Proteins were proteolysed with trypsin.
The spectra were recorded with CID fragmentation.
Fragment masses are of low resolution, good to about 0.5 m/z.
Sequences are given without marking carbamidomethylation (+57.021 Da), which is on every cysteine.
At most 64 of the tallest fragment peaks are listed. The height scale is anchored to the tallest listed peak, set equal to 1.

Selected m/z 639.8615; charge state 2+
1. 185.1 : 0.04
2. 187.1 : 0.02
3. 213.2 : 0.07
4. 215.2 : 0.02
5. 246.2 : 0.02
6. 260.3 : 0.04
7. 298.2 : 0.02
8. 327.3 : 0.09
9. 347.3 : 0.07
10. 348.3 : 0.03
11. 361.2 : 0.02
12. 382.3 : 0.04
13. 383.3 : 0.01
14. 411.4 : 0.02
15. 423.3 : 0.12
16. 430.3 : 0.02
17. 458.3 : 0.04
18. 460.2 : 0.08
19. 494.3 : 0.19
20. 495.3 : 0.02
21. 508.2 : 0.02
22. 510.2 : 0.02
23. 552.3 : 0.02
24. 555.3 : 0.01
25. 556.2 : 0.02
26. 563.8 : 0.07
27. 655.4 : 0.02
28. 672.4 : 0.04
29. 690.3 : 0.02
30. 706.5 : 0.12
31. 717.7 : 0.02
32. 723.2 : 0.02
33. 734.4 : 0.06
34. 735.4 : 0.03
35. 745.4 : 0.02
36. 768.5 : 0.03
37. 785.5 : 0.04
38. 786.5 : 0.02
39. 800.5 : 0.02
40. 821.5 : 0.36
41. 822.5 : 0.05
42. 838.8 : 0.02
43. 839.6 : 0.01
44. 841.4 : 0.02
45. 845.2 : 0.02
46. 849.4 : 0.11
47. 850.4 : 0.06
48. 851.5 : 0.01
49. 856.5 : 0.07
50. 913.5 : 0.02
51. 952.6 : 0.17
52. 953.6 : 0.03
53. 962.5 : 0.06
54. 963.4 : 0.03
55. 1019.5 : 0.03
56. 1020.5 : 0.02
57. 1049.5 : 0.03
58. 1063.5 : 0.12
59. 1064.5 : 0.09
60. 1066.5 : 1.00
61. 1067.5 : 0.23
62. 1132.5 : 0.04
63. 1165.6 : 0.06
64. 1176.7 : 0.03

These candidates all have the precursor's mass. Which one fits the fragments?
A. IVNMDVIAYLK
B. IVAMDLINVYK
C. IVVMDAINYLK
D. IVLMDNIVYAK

Selected: A, IVNMDVIAYLK. Series b and y, matched ions: 17 for A, 4 for B, 9 for C and 7 for D.

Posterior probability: 99%
Peak annotations: [(260.3, "y2"), (423.3, "y3"), (494.3, "y4"), (706.5, "y6"), (821.5, "y7"), (411.4, "y7²⁺"), (952.6, "y8"), (1066.5, "y9"), (1165.6, "y10"), (213.2, "b2"), (327.3, "b3"), (458.3, "b4"), (672.4, "b6"), (785.5, "b7"), (856.5, "b8"), (1019.5, "b9"), (1132.5, "b10"), (1049.5, "y9-NH3"), (768.5, "b7-NH3"), (185.1, "a2"), (495.3, "y4 iso1"), (786.5, "b7 iso1"), (822.5, "y7 iso1"), (953.6, "y8 iso1"), (1020.5, "b9 iso1"), (1067.5, "y9 iso1")]